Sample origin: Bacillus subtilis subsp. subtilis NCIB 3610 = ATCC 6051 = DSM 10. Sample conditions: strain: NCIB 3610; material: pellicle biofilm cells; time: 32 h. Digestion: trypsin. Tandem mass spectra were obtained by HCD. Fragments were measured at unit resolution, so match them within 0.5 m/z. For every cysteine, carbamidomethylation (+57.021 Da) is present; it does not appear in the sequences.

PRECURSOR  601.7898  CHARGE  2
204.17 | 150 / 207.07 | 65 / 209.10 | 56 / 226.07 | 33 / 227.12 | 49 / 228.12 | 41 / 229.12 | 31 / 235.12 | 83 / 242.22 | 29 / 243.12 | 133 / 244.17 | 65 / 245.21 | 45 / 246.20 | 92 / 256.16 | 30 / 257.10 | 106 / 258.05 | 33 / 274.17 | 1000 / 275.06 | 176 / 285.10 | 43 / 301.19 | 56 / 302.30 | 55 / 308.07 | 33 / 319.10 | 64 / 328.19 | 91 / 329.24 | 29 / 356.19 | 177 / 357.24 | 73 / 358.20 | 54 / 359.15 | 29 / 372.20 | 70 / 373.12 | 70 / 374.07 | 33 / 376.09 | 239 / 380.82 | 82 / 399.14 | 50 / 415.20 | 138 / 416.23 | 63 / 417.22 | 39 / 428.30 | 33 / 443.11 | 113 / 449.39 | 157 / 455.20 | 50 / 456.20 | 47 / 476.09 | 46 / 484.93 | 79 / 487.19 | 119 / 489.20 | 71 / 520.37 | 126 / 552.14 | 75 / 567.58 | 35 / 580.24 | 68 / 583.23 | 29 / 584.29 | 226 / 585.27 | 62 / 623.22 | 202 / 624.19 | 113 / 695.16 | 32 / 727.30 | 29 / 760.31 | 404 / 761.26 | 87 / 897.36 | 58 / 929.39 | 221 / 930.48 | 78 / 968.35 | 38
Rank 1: YAAHHFSDVR - high
Formula: C54H75N17O15
Precursor error: +1.8 ppm
Bonds covered: 7 of 9
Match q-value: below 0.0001
Protein: Uncharacterized methyltransferase YcgJ (ycgJ, O31474)
Residues: 111-120
Protein's organism: Bacillus subtilis
Residues whose order the peaks leave open: S7-D8, V9-R10
Peak identities: 207.07 (a2); 235.12 (b2); 256.16 (y2-H2O); 257.10 (y2-NH3); 274.17 (y2); 380.82 (y6++); 415.20 (a4); 443.11 (b4); 449.39 (y7++); 520.37 (y9++); 580.24 (b5); 623.22 (y5); 727.30 (b6); 760.31 (y6); 761.26 (y6 iso1); 897.36 (y7); 929.39 (b8); 930.48 (b8 iso1); 968.35 (y8)